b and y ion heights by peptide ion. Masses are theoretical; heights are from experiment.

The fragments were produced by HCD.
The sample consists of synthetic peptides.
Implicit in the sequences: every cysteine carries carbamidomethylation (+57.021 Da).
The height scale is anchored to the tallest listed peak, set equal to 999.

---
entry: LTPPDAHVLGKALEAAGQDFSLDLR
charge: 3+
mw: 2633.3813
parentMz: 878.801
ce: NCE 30
peakList:
- {mz: 175.119, h: 154, label: "y1+"}
- {mz: 215.139, h: 256, label: "b2+"}
- {mz: 288.203, h: 999, label: "y2+"}
- {mz: 403.230, h: 102, label: "y3+"}
- {mz: 516.314, h: 26, label: "y4+"}
- {mz: 603.346, h: 179, label: "y5+"}
- {mz: 750.414, h: 333, label: "y6+"}
- {mz: 817.431, h: 26, label: "y15++"}
- {mz: 845.942, h: 51, label: "y16++"}
- {mz: 865.441, h: 359, label: "y7+"}
- {mz: 902.484, h: 102, label: "y17++"}
- {mz: 952.018, h: 51, label: "y18++"}
- {mz: 993.500, h: 231, label: "y8+"}
- {mz: 1001.541, h: 51, label: "b10+"}
- {mz: 1020.547, h: 77, label: "y19++"}
- {mz: 1050.521, h: 845, label: "y9+"}
- {mz: 1056.066, h: 102, label: "y20++"}
- {mz: 1113.579, h: 51, label: "y21++"}
- {mz: 1121.559, h: 512, label: "y10+"}
- {mz: 1162.106, h: 205, label: "y22++"}
- {mz: 1192.596, h: 410, label: "y11+"}
- {mz: 1210.632, h: 461, label: "y23++"}
- {mz: 1321.638, h: 205, label: "y12+"}
- {mz: 1434.722, h: 77, label: "y13+"}
- {mz: 1505.759, h: 51, label: "y14+"}

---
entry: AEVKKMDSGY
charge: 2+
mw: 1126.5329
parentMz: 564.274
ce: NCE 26
peakList:
- {mz: 182.081, h: 150, label: "y1+"}
- {mz: 201.087, h: 480, label: "b2+"}
- {mz: 239.103, h: 110, label: "y2+"}
- {mz: 300.155, h: 100, label: "b3+"}
- {mz: 326.135, h: 130, label: "y3+"}
- {mz: 414.700, h: 50, label: "y7++"}
- {mz: 445.226, h: 50, label: "b8++"}
- {mz: 464.234, h: 999, label: "y8++"}
- {mz: 473.737, h: 110, label: "b9++"}
- {mz: 528.755, h: 180, label: "y9++"}
- {mz: 556.345, h: 40, label: "b5+"}
- {mz: 687.386, h: 50, label: "b6+"}
- {mz: 700.297, h: 230, label: "y6+"}
- {mz: 802.413, h: 170, label: "b7+"}
- {mz: 828.392, h: 340, label: "y7+"}
- {mz: 889.445, h: 70, label: "b8+"}
- {mz: 927.460, h: 330, label: "y8+"}
- {mz: 946.466, h: 100, label: "b9+"}

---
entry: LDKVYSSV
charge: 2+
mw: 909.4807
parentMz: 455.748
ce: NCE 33
peakList:
- {mz: 118.086, h: 999, label: "y1+"}
- {mz: 205.118, h: 829, label: "y2+"}
- {mz: 229.118, h: 210, label: "b2+"}
- {mz: 292.150, h: 120, label: "y3+"}
- {mz: 357.213, h: 190, label: "b3+"}
- {mz: 455.214, h: 90, label: "y4+"}
- {mz: 456.282, h: 500, label: "b4+"}
- {mz: 554.282, h: 30, label: "y5+"}
- {mz: 619.345, h: 160, label: "b5+"}
- {mz: 682.377, h: 310, label: "y6+"}
- {mz: 706.377, h: 140, label: "b6+"}
- {mz: 793.409, h: 120, label: "b7+"}
- {mz: 797.404, h: 450, label: "y7+"}